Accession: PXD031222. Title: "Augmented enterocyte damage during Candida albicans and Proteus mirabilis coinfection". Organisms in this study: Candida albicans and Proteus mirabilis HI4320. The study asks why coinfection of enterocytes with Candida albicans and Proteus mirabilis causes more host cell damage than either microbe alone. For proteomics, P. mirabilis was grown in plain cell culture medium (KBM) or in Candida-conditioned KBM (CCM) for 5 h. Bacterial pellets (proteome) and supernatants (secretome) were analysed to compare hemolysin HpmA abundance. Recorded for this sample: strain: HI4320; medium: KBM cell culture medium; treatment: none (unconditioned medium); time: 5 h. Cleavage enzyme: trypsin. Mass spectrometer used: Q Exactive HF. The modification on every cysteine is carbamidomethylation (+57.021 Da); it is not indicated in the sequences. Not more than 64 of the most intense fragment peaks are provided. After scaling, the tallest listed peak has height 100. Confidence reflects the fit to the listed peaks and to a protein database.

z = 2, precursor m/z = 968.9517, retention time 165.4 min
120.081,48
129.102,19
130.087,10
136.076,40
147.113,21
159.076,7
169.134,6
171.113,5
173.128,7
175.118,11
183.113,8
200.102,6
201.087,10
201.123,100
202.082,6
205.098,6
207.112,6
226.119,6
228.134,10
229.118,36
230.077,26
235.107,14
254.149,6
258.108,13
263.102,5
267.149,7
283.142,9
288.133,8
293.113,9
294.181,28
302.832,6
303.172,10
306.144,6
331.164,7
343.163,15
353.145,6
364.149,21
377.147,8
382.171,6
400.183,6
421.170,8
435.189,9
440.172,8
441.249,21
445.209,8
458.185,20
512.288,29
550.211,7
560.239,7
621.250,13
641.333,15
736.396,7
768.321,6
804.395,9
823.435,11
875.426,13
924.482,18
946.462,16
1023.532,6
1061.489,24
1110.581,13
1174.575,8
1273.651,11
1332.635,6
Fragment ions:
147.113,y1 +K
294.181,y2 +F
441.249,y3 +F
512.288,y4 +A
641.333,y5 +E
804.395,y6 +Y
875.426,y7 +A
946.462,y8 +A
1061.489,y9 +N(deam)
1174.575,y10 +I
1332.635,y12 +GT
229.118,b2 +DL
343.163,b3 +N
458.185,b4 +D
129.102,y1-H2O
130.087,y1-NH3
440.172,b4-H2O
201.123,a2
159.076,int. GT
201.087,int. EA
202.082,int. ND-CO
205.098,int. FG
207.112,int. AY-CO
228.134,int. LN
230.077,int. ND
235.107,int. AY
258.108,int. N(deam)AA
263.102,int. DF
288.133,int. FGT-H2O
293.113,int. YE
306.144,int. FGT
364.149,int. AYE
377.147,int. NDF
421.170,int. DFGT
435.189,int. AAYE
120.081,immonium F
136.076,immonium Y
Possible identities:
  DLNDFGTIN(deam)AAYEAFFK | 99%
PTMs: deamidation on N9
Formula: C90H125N19O29
Theoretical neutral mass: 1935.8891 Da
Error: -0.1 ppm
Share of listed intensity explained: 75%
Measured neutral mass: 1935.889 Da
Order not fixed by the main ion series: D1-L2, G6-T7